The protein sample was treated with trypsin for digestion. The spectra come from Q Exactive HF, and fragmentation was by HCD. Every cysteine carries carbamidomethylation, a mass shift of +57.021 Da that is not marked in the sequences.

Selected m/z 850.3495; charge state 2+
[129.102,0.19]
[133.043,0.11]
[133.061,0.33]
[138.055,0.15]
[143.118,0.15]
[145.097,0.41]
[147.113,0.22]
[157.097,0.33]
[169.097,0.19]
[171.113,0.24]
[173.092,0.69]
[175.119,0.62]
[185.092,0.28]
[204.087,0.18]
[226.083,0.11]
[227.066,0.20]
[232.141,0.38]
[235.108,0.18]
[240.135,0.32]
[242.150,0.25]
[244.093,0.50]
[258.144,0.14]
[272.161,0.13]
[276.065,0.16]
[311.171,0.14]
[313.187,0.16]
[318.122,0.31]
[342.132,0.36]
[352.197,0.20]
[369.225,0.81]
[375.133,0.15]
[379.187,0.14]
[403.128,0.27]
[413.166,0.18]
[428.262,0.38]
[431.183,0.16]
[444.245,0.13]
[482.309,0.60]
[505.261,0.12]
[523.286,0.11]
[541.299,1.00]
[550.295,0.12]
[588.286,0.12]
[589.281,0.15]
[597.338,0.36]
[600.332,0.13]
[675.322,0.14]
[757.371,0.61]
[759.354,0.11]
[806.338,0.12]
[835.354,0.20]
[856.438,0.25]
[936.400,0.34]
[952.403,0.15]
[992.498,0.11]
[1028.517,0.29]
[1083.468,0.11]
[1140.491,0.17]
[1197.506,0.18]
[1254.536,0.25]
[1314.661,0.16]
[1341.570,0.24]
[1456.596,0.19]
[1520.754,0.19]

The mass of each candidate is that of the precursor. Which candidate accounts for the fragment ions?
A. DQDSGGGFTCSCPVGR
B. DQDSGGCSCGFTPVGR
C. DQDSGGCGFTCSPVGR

Selected: A, DQDSGGGFTCSCPVGR. Matching b and y ions: 14 for A, 9 for B and 10 for C.

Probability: 99%
Identified fragments: 175.119: y1, 244.093: b2, 428.262: y4, 232.141: y2, 936.400: y8, 1254.536: y12, 1341.570: y13, 835.354: y7, 227.066: b2-NH3, 1456.596: y14, 1197.506: y11, 1140.491: y10, 675.322: y6, 588.286: y5, 226.083: b2-H2O, 133.043: C(cam) immonium, 1083.468: y9